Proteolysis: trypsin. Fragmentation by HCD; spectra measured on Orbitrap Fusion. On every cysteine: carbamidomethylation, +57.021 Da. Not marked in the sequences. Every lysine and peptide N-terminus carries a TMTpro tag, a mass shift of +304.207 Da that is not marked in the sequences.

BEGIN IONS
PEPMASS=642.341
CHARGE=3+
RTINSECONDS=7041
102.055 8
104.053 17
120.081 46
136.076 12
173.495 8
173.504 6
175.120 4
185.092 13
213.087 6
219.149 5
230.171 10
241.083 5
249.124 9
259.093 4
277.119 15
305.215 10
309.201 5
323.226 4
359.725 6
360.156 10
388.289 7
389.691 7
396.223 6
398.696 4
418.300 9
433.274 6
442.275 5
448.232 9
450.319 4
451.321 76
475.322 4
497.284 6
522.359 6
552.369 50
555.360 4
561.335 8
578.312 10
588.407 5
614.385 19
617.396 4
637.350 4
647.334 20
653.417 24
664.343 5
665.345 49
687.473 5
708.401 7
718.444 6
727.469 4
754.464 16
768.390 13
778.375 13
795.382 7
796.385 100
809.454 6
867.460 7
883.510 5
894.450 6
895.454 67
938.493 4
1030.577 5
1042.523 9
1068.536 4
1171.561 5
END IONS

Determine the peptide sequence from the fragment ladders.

Neutral precursor mass: 1924.001 Da, from m/z 642.341 at charge 3+.

y ladder (C-terminus first), start = water + proton (19.018):
y1 451.321: +432.303 = K(+304.21)
y2 552.369: +101.048 = T
y3 653.417: +101.048 = T
y4 754.464: +101.047 = T
y5 883.510: +129.046 = E
y6 1030.577: +147.067 = F
Whole peptide (MH+) minus the last y ion: 894.43 = an unassigned stretch

The b ions, taken from the N-terminus, build up from a proton (1.007):
b? 578.312: +577.305 = perhaps C(+57.02) + L/I, or S + W, after taking off the terminal +304.21 (order unknown)
b? 665.345: +87.033 = S
b? 796.385: +131.040 = M
b? 895.454: +99.069 = V
b? 1042.523: +147.069 = F
b? 1171.561: +129.038 = E

Result: <gap 577.305>SMVFETTTK, incomplete where a mass is shown.

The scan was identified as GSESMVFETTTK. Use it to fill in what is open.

- [TMTpro]-GSE: calculated 577.303, observed 577.305
Total: 1924.011 Da calculated, 1924.001 Da from the precursor.

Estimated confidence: 90%
Annotated peaks:
451.321: y1 +K
552.369: y2 +T
653.417: y3 +T
754.464: y4 +T
883.510: y5 +E
1030.577: y6 +F
578.312: b3 +GSE
665.345: b4 +S
796.385: b5 +M
895.454: b6 +V
1042.523: b7 +F
1171.561: b8 +E
647.334: b4-18
778.375: b5-18
637.350: a4
768.390: a5
867.460: a6
249.124: internal FE-28
277.119: internal FE
102.055: imm. E
104.053: imm. M
120.081: imm. F
305.215: whole tag